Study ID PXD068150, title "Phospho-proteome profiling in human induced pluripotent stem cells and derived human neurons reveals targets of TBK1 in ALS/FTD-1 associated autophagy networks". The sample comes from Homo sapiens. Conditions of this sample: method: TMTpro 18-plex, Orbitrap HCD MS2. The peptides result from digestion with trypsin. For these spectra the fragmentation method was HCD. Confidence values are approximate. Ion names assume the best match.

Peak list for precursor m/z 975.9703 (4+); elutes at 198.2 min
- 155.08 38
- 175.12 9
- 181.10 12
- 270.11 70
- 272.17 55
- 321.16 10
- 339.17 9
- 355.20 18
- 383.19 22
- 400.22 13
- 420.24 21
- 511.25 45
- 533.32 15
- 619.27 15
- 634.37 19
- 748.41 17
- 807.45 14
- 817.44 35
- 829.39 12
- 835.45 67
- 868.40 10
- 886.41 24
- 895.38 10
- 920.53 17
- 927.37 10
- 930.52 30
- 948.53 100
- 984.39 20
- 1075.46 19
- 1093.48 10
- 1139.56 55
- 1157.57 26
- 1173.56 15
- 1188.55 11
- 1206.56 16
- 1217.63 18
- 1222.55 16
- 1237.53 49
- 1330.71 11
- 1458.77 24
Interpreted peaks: y1 = 175.12 | y2 = 272.17 | y7 = 927.37 | y8 = 984.39 | y11 = 1237.53 | y11 2+ = 619.27 | b1 = 420.24 | b2 = 533.32 | b3 = 634.37 | b5 = 748.41 | b6 = 835.45 | b7 = 948.53 | b10 = 1217.63 | b11 = 1330.71 | b12 = 1458.77 | y7-H3PO4 = 829.39 | y8-H3PO4 = 886.41 | y11-H3PO4 = 1139.56 | b6-H2O = 817.44 | b7-H2O = 930.52 | a6 = 807.45 | a7 = 920.53 | internal PG = 155.08 | internal PGD = 270.11 | internal PGPS = 339.17 | internal GSLP = 355.20 | internal LPGD = 383.19 | internal PGDLQ = 511.25
Top candidate: (+304.21)-DLTGGSLPGDLQPGPSPESEGGPTLPGVGPNYNS(+79.97)PR
Reliability: fairly confident, 90%
Elemental formula: C159[13C]7H260N43[15N]2O61P; Cleavages seen: 14 of 35; Organism: Homo sapiens